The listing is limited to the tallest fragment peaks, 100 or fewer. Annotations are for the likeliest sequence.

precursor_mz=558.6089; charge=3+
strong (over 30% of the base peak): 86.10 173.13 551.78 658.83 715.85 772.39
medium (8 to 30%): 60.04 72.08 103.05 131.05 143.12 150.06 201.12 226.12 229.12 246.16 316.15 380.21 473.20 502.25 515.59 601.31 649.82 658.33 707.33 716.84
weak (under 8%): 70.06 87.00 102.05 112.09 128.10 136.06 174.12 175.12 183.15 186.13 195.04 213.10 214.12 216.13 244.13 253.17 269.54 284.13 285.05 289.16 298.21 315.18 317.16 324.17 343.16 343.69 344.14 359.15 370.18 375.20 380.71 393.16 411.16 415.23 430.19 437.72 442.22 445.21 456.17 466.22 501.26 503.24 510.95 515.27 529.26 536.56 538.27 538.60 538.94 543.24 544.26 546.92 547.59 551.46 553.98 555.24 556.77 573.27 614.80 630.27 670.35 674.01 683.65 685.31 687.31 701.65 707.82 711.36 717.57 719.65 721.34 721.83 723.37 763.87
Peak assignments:
ion	m/z
y(1) +R	175.12
y(2) +A	246.16
y(3) +E	375.20
y(6)(2+) +IRD	380.21
y(7)(2+) +D	437.72
y(8)(2+) +E	502.25
y(9)(2+) +V	551.78
y(10)(2+) +V	601.31
y(11)(2+) +N	658.33
y(12)(2+) +D	715.85
y(13)(2+) +L	772.39
b(1) +(carb)-S	131.05
b(2) +L	244.13
b(3) +D	359.15
b(4) +N	473.20
y(11)-NH3(2+)	649.82
y(12)-NH3(2+)	707.33
y(13)-NH3(2+)	763.87
b(2)-H2O	226.12
b(4)-NH3	456.17
b(5)-NH3	555.24
a(1)	103.05
internal-LD-CO	201.12
internal-LD	229.12
internal-LDN	343.16
imm. S	60.04
imm. V	72.08
imm. L/I	86.10
imm. R-NH3	112.09
Sequence: (carb)-SLDNVVEDIRDEAR (85%)
Elemental formula: C67H112N22O28; Theoretical neutral mass: 1672.8016 Da; Cleavages seen: 11 of 13; Protein match: A-type ATP synthase subunit E (atpE, I3R1C8); Taxon: Haloferax mediterranei; Neutral mass: 1672.805 Da; Residues the ladder does not order: I9-D11

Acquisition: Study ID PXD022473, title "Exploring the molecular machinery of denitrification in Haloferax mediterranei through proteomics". Source organism: Haloferax mediterranei ATCC 33500. Conditions of this sample: strain: R-4 (ATCC 33500); material: membrane fraction (detergent micelles); genotype: wild type; treatment: anaerobic with 50 mM nitrate (denitrifying); time: 6 days anaerobic incubation; medium: 20% salt water with 0.5% yeast extract; extract: Triton X-100 solubilised membrane proteins; method: reversed-phase peptide LC, positive ESI QTOF, Auto MS/MS. Peptides were generated by digestion with trypsin. Which fragmentation method? CID.